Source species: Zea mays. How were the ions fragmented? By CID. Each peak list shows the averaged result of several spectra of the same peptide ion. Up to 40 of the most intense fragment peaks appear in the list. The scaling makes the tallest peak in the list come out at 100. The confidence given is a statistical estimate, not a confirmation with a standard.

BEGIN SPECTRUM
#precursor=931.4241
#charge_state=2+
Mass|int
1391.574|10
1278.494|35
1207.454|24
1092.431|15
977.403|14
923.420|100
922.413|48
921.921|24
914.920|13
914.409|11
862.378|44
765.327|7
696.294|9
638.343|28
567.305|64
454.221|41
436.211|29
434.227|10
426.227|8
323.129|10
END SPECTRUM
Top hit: QAASLLADDDPSDETASR, probability 0.90
Modifications: none
Formula: C74H120N22O34
Theoretical neutral mass: 1860.8337 Da
Explained intensity: 64%
Ion assignments:
| m/z | ion |
|---|---|
| 434.227 | y4+ |
| 454.221 | b5-NH3+ |
| 567.305 | b6-NH3+ |
| 638.343 | b7-NH3+ |
| 696.294 | y13++ |
| 765.327 | y7+ |
| 862.378 | y8+ |
| 922.413 | prec-H2O++ |
| 977.403 | y9+ |
| 1092.431 | y10+ |
| 1207.454 | y11+ |
| 1278.494 | y12+ |
| 1391.574 | y13+ |